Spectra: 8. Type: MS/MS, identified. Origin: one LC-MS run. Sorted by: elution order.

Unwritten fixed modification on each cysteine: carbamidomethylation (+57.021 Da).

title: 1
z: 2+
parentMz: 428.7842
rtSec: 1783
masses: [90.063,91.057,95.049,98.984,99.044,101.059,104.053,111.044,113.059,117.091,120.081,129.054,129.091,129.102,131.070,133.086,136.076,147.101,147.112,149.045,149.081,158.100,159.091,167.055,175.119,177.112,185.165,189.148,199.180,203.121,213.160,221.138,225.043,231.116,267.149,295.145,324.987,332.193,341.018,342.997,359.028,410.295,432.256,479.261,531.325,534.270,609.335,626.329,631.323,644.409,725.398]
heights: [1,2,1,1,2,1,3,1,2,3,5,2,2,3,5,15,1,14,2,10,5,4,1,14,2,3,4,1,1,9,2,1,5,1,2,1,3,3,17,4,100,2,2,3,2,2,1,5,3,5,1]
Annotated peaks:
mz,ion
175.119,y1 +R
432.256,y4 +LSG
531.325,y5 +V
644.409,y6 +I
213.160,b2 +IV
185.165,a2
Call: IVIVLSGR [fairly confident, 90%]

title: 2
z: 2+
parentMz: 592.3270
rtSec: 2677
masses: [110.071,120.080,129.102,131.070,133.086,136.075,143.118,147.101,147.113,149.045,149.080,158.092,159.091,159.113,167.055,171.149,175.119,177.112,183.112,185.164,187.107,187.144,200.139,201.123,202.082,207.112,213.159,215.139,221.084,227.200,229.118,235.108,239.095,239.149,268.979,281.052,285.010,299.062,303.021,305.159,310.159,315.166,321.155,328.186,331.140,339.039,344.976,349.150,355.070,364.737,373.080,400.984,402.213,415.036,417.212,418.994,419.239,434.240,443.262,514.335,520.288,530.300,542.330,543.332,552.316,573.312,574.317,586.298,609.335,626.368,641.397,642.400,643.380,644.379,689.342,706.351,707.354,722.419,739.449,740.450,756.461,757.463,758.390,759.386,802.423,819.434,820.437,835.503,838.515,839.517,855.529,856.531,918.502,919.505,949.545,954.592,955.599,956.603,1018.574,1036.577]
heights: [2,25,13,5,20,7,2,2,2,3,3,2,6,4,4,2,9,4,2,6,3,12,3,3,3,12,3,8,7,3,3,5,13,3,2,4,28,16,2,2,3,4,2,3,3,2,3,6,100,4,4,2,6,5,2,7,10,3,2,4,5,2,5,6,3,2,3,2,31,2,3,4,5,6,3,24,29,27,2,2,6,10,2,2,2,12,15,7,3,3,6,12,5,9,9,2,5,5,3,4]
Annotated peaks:
mz,ion
175.119,y1 +R
552.316,y4 +TIY
609.335,y5 +G
722.419,y6 +L
835.503,y7 +L
949.545,y8 +N
1036.577,y9 +S
235.108,b2 +FS
349.150,b3 +N
158.092,y1-NH3
434.240,y3-NH3
1018.574,y9-H2O
331.140,b3-H2O
207.112,a2
321.155,a3
315.166,SNL internal
120.080,immonium F
136.075,immonium Y
Call: FSNLLGTIYR [confident, 99%]
Probable second peptide in the scan: TLVKNSIVVIDATPFR, 3+, precursor 591.68. Ions: b2 215.139, y3 419.239, y4 520.288, b6 643.380, y6 706.351, b7 756.461, y7 819.434, b8 855.529, y8 918.502, b9 954.592

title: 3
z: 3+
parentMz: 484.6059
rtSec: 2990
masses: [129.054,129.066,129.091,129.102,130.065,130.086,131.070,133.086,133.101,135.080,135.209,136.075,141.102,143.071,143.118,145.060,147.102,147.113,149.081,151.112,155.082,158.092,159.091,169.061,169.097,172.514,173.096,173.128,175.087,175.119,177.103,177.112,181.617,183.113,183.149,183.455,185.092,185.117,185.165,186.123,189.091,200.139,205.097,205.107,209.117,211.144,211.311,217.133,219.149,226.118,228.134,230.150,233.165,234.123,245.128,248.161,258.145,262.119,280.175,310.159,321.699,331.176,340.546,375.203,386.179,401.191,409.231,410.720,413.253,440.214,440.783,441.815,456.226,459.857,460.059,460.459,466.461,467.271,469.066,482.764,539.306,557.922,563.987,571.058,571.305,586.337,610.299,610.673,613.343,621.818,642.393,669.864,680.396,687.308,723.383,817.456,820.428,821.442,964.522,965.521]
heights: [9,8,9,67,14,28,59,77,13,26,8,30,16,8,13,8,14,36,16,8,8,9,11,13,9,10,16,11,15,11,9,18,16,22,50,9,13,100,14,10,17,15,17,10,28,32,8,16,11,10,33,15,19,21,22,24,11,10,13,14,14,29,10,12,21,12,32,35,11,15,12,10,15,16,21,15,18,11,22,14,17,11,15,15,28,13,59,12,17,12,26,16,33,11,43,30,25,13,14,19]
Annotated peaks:
mz,ion
147.113,y1 +K
248.161,y2 +T
680.396,y6
817.456,y7 +H
409.231,y7^2
964.522,y8 +F
482.764,y8^2
539.306,y9^2 +L
669.864,y11^2 +NF
228.134,b2 +LN
375.203,b3 +F
129.102,y1-H2O
130.086,y1-NH3
230.150,y2-H2O
200.139,a2
136.075,immonium Y
Call: LNFLFHGYLVTK [confident, 99%]

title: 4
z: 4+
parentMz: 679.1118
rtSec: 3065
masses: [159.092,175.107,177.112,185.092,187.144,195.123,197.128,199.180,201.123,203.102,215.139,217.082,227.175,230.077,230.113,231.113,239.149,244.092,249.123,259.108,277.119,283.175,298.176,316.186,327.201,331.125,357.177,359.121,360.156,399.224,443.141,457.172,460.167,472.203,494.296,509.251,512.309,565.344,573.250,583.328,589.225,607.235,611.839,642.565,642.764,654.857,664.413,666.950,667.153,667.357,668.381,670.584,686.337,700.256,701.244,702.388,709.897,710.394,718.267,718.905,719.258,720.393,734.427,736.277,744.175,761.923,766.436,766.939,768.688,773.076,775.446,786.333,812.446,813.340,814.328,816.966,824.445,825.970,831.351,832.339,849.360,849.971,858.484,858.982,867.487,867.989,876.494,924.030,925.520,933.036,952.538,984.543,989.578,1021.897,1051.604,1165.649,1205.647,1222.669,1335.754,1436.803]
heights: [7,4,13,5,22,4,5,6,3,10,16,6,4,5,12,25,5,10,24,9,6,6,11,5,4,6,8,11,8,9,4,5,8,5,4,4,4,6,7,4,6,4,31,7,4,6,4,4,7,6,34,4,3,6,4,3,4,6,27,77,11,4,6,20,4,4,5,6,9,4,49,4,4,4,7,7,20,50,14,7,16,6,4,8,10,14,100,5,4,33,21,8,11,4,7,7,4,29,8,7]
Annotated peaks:
mz,ion
565.344,y4
283.175,y4^2
664.413,y5 +V
824.445,y6 +C
952.538,y7 +K
1051.604,y8 +V
1165.649,y9 +N
583.328,y9^2
1222.669,y10 +G
611.839,y10^2
1335.754,y11 +I
668.381,y11^2
1436.803,y12 +T
718.905,y12^2
775.446,y13^2 +L
825.970,y14^2 +T
876.494,y15^2 +T
933.036,y16^2 +I
989.578,y17^2 +L
277.119,b2 +EF
607.235,b5 +TDN
736.277,b6 +E
849.360,b7 +L
1205.647,y10-NH3
709.897,y12-H2O^2
710.394,y12-NH3^2
766.436,y13-H2O^2
766.939,y13-NH3^2
816.966,y14-H2O^2
867.487,y15-H2O^2
924.030,y16-H2O^2
259.108,b2-H2O
360.156,b3-H2O
589.225,b5-H2O
718.267,b6-H2O
831.351,b7-H2O
832.339,b7-NH3
249.123,a2
175.107,TT-CO internal
185.092,TT-H2O internal
187.144,IT-CO internal
197.128,IT-H2O internal
199.180,LI-CO internal
203.102,TT internal
215.139,IT internal
217.082,TD internal
227.175,LI internal
230.077,DN internal
244.092,NE internal
298.176,ITT-H2O internal
316.186,ITT internal
331.125,TDN internal
357.177,NEL internal
359.121,DNE internal
460.167,TDNE internal
472.203,DNEL internal
867.989,y15-H2O^2 iso1
Call: EFTDNELITTLTIGNVKCVRVYK [confident, 99%]

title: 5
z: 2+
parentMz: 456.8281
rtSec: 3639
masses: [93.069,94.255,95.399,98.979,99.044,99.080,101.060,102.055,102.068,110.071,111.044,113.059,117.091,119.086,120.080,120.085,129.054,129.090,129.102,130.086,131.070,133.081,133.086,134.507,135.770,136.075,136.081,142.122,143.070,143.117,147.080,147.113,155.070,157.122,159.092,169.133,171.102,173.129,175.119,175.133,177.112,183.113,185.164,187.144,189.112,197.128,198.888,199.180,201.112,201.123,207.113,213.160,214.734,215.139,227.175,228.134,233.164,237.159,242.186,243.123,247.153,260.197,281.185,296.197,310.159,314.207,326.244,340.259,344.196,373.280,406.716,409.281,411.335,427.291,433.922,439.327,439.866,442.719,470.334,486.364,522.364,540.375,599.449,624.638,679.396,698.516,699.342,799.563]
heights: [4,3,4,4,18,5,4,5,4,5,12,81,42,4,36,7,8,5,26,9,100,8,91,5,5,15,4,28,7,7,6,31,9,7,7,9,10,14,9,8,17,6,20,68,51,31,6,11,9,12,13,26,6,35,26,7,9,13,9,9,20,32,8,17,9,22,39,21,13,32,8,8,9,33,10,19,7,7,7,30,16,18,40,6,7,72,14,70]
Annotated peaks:
mz,ion
147.113,y1 +K
260.197,y2 +L
373.280,y3 +L
486.364,y4 +I
599.449,y5 +L
698.516,y6 +V
799.563,y7 +T
215.139,b2 +IT
314.207,b3 +V
427.291,b4 +L
540.375,b5 +I
129.102,y1-H2O
130.086,y1-NH3
242.186,y2-H2O
197.128,b2-H2O
296.197,b3-H2O
409.281,b4-H2O
522.364,b5-H2O
187.144,a2
326.244,VLI internal
340.259,LIL internal
439.327,VLIL internal
Call: ITVLILLK [confident, 99%]

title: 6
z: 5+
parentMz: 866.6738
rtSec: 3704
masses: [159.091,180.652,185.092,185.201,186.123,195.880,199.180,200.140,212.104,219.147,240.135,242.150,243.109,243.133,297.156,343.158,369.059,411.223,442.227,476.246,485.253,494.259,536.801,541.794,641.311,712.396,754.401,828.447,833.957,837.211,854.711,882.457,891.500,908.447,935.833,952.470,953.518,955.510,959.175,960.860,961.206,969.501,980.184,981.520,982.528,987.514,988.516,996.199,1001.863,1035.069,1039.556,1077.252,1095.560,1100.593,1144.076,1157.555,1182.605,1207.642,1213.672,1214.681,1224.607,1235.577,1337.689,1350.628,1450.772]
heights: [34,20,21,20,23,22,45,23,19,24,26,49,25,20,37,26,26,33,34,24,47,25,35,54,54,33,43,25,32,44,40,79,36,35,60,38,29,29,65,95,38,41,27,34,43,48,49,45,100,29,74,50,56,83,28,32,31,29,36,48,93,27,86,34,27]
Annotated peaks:
mz,ion
411.223,y3 +TYK
641.311,y5 +TE
754.401,y6 +L
882.457,y7 +Q
981.520,y8 +V
1095.560,y9 +N
1224.607,y10 +E
1337.689,y11 +I
1450.772,y12 +L
1207.642,y20^2
959.175,y24^3
1001.863,y25^3 +Q
1039.556,y26^3 +L
1077.252,y27^3 +L
343.158,b3 +VNE
712.396,b7
987.514,b10 +TSS
494.259,b10^2
1100.593,b11 +L
1213.672,b12 +L
442.227,b9-NH3^2
969.501,b10-H2O
485.253,b10-H2O^2
541.794,b11-H2O^2
186.123,a2
200.140,KA internal
242.150,LQ internal
243.133,IE internal
988.516,b10 iso1
1214.681,b12 iso1
Call: VNEKAGITSSLLLQANYIKESRIVNHLIENVQLTETYK [fairly confident, 90%]

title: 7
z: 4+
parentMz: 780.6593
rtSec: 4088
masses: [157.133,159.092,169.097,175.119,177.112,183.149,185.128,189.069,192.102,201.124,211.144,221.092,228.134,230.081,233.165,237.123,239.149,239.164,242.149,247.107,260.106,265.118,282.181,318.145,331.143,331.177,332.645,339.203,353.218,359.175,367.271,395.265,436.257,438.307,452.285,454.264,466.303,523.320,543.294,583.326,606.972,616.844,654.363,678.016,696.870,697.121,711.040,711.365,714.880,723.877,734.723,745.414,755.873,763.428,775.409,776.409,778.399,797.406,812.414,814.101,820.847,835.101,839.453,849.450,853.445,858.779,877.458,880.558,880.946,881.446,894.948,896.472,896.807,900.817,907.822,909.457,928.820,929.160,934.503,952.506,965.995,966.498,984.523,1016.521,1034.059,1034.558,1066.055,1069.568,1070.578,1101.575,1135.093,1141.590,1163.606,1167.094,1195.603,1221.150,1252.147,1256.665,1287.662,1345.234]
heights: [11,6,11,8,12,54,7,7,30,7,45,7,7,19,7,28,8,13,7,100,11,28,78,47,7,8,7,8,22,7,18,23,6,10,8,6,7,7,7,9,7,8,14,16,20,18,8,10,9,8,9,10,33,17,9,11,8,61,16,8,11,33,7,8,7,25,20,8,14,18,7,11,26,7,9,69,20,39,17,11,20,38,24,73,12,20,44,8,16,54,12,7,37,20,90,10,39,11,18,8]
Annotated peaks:
mz,ion
175.119,y1 +R
755.873,y14^2
812.414,y15^2 +L
880.946,y16^2 +H
909.457,y17^2 +G
965.995,y18^2 +L
1016.521,y19^2 +T
678.016,y19^3
1066.055,y20^2 +V
711.040,y20^3
1101.575,y21^2 +A
734.723,y21^3
1167.094,y22^2 +M
778.399,y22^3
1195.603,y23^2 +G
797.406,y23^3
1252.147,y24^2 +I
835.101,y24^3
1287.662,y25^2 +A
858.779,y25^3
896.472,y26^3 +L
928.820,y27^3 +P
696.870,y27^4
952.506,y28^3 +A
265.118,b2 +YT
839.453,b25^3
723.877,y14-CH4SO^2
877.458,y17-CH4SO^2
984.523,y19-CH4SO^2
1034.059,y20-CH4SO^2
1135.093,y22-CH4SO^2
1163.606,y23-CH4SO^2
247.107,b2-H2O
318.145,b3-H2O
1070.578,b11-H2O
237.123,a2
157.133,LA-CO internal
169.097,AP internal
183.149,PL-CO internal
185.128,LA internal
189.069,GM internal
201.124,VT internal
211.144,PL internal
242.149,AIG internal
260.106,GMA internal
282.181,APL internal
353.218,APLA internal
359.175,GMAV internal
395.265,PLAI internal
452.285,PLAIG internal
583.326,PLAIGM internal
697.121,y27^4 iso1
881.446,y16^2 iso1
896.807,y26^3 iso1
929.160,y27^3 iso1
966.498,y18^2 iso1
1034.558,y20-CH4SO^2 iso1
Call: YTAPLAIGMAVTLGHLGTIRYTGASM(+15.99)NPAR [confident, 99%]

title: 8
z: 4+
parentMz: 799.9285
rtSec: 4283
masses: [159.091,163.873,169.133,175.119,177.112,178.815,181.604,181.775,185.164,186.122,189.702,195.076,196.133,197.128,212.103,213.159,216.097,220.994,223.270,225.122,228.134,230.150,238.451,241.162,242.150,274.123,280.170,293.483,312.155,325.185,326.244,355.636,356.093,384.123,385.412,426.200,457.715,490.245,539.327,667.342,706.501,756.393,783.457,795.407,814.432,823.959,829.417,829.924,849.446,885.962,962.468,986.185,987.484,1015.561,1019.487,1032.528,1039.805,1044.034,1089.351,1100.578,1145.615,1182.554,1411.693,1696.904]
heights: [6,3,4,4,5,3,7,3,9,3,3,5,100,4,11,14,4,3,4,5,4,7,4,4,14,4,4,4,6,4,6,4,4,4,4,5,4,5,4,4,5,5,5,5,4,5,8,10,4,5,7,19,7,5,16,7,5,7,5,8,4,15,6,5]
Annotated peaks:
mz,ion
175.119,y1 +R
962.468,y8
1019.487,y9 +G
1182.554,y10 +Y
1411.693,y12 +TK
829.417,y14^2 +FV
885.962,y15^2 +I
242.150,b2 +LQ
225.122,b2-NH3
312.155,b3-NH3
426.200,b4-H2O
829.924,y14^2 iso1
Call: LQSDIAELKIISDIFVTKYGPQFAEQSR [fairly confident, 90%]

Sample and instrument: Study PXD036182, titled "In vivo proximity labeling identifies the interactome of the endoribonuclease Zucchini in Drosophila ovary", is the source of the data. Sample source (organism): Drosophila melanogaster. Conditions of this sample: material: ovary; extract: streptavidin-enriched biotinylated peptides. The protein sample was treated with trypsin for digestion. MS instrument: Orbitrap Eclipse | fragmentation: HCD.